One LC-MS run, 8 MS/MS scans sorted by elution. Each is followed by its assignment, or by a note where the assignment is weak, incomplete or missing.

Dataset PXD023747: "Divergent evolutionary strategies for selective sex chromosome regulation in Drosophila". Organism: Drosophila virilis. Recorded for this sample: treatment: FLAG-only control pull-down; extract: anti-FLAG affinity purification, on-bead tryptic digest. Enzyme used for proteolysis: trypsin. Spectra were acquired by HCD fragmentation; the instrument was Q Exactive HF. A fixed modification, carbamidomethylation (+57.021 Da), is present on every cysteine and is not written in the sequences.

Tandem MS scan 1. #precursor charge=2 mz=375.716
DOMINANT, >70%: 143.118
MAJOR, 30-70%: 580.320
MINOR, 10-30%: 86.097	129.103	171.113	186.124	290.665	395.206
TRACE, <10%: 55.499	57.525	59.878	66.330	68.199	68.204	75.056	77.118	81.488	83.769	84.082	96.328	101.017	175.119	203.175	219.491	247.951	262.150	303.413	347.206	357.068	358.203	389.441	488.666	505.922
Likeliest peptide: GIGKGYR
Confidence in the match: 80%
Peak labels:
* 84.08 = imm(K-NH3)
* 86.10 = imm(L/I)
* 143.12 = a2
* 171.11 = b2
* 175.12 = y1
* 186.12 = int GK
* 262.15 = y4(2+)
* 290.67 = y5(2+)
* 347.21 = y6(2+)
* 395.21 = y3
* 580.32 = y5

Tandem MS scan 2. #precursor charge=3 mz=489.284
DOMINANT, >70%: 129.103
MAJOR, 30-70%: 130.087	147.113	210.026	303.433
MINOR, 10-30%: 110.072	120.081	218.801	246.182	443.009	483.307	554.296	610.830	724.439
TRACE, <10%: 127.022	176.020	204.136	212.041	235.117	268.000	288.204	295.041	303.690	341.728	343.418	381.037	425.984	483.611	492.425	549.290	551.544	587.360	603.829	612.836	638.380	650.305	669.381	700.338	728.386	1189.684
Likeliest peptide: KLENEKHDILVK
Confidence in the match: 98%
Formula: C65H112N18O20
From protein: RNA helicase (Dvir\GJ23450, B4LXH9)
Taxon: Drosophila virilis
Peak labels:
* 110.07 = imm(H)
* 129.10 = y1-H2O
* 130.09 = y1-NH3
* 147.11 = y1
* 246.18 = y2
* 483.61 = parent-NH3(3+)
* 554.30 = b9(2+)
* 603.83 = y10-H2O(2+)
* 612.84 = y10(2+)
* 669.38 = y11(2+)
* 724.44 = y6

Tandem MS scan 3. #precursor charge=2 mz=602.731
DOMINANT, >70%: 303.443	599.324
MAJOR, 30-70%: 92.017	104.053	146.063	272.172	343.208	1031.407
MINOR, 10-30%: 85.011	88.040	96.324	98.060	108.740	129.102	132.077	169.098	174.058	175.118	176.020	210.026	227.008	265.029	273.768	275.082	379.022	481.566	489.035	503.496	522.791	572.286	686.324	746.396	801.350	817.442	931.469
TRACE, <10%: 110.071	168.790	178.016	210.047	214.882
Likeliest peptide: [Acetyl]-MDDDNNDAPR
Confidence in the match: 98%
Formula: C45H69N15O22S
Peak labels:
* 88.04 = imm(D)
* 104.05 = imm(M)
* 146.06 = a1
* 174.06 = b1
* 175.12 = y1
* 272.17 = y2
* 343.21 = y3
* 572.29 = y5
* 686.32 = y6
* 801.35 = y7
* 1031.41 = y9

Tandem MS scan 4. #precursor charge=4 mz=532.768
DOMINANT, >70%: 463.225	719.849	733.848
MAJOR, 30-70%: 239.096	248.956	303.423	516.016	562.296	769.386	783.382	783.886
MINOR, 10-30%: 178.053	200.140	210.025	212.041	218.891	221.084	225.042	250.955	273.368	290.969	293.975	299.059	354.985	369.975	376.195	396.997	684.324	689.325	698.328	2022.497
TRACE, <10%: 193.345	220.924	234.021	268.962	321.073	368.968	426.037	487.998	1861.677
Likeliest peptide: unidentified

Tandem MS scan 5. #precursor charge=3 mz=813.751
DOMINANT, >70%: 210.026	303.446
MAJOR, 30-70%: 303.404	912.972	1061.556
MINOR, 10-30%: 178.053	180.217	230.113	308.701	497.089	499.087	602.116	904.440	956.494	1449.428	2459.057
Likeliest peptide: none found

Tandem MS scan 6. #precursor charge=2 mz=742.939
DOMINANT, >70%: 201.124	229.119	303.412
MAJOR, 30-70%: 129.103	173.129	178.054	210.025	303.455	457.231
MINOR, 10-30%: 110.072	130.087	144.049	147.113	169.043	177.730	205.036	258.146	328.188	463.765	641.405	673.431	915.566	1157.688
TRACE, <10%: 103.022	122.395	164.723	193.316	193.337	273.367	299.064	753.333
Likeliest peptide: DLVEINKTLALQK
Confidence in the match: 98%
Formula: C66H117N17O21
From protein: Regulatory protein zeste (Dvir\GJ22350, A0A0Q9WDM7)
Taxon: Drosophila virilis
Peak labels:
* 129.10 = y1-H2O
* 130.09 = y1-NH3
* 147.11 = y1
* 201.12 = a2
* 229.12 = b2
* 258.15 = y2-NH3
* 328.19 = b3
* 457.23 = b4
* 673.43 = y6
* 915.57 = y8
* 1157.69 = y10

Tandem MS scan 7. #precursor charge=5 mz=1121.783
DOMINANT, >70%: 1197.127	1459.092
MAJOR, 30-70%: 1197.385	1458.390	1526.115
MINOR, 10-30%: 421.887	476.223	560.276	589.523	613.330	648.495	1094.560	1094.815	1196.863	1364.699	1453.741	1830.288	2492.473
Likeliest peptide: none found

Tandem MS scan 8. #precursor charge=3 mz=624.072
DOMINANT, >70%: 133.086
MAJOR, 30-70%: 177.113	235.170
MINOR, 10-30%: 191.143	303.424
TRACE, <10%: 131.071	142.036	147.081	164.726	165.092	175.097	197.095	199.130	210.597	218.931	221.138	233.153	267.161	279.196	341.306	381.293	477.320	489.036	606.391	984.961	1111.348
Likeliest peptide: no reliable match